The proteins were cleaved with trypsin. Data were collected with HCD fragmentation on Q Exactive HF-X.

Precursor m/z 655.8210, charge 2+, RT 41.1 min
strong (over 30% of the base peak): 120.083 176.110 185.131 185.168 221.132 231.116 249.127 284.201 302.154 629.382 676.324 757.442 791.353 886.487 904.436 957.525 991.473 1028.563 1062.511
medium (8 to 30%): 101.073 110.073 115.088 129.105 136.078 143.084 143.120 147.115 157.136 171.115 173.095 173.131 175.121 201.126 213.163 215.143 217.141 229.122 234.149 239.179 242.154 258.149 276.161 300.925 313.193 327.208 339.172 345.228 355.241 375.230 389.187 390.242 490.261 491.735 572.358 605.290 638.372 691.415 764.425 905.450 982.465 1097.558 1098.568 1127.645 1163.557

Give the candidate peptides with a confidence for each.
1. FTASIDADDVEK	99%

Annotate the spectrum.
147.115: y1 | 276.161: y2 | 375.230: y3 | 490.261: y4 | 605.290: y5 | 676.324: y6 | 791.353: y7 | 904.436: y8 | 991.473: y9 | 1062.511: y10 | 1163.557: y11 | 249.127: b2 | 129.105: y1-H2O | 258.149: y2-H2O | 231.116: b2-H2O | 302.154: b3-H2O | 389.187: b4-H2O | 221.132: a2 | 120.083: immonium F

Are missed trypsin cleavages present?
Missed cleavages: none.

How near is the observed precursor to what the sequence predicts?
The calculated m/z comes out at 655.8092, for an error of +18.0 ppm.

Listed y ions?
y1, y2, y3, y4, y5, y6, y7, y8, y9, y10 and y11.

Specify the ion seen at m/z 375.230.
The peak at m/z 375.230 is assigned to y3, which represents the last 3 residues (VEK), charge 1+.